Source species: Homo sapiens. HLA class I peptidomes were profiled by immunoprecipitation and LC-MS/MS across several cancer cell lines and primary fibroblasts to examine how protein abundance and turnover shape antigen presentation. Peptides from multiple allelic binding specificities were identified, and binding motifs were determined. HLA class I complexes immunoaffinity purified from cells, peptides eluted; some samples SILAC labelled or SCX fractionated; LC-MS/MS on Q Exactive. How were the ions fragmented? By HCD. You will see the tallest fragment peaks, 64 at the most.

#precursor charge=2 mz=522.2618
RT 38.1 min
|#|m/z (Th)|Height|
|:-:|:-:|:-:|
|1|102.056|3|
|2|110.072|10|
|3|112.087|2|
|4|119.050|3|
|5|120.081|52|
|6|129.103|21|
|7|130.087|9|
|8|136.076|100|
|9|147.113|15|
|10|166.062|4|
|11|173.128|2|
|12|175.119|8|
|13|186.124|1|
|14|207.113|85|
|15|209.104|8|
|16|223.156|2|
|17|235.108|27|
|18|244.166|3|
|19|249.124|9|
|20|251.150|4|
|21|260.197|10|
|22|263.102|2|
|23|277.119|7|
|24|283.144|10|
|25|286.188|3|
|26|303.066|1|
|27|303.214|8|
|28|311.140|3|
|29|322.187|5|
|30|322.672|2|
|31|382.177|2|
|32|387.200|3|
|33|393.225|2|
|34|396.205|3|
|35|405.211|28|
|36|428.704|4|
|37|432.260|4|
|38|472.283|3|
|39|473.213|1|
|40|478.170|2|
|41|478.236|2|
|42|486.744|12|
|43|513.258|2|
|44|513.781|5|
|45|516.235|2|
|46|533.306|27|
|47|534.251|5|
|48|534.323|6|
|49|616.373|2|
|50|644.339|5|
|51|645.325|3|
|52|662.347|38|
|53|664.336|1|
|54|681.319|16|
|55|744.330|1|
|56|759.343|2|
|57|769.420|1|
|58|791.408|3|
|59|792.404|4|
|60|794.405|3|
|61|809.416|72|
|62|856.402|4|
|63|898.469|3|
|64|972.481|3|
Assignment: AYFETERK 99%
Mods: none
Molecular formula: C47H70N12O15
Monoisotopic mass: 1042.5084 Da
Bond coverage: 7 of 7
Order taken from the database: none
Ions assigned: Imm-E 102.06, Imm-R-NH3 112.09, Imm-F 120.08, y1-H2O 129.10, y1-NH3 130.09, Imm-Y 136.08, y1 147.11, a2 207.11, b2 235.11, internal-FE-CO 249.12, internal-FE 277.12, internal-YF-CO 283.14, y2-NH3 286.19, y2 303.21, internal-YF 311.14, y5-H2O^2+ 322.67, b3 382.18, internal-TER 387.20, y6-H2O^2+ 396.21, y6^2+ 405.21, y3 432.26, y7^2+ 486.74, prec-H2O^2+ 513.26, y4 533.31, y5-H2O 644.34, y5-NH3 645.33, y5 662.35, y6-H2O 791.41, y6 809.42, y7 972.48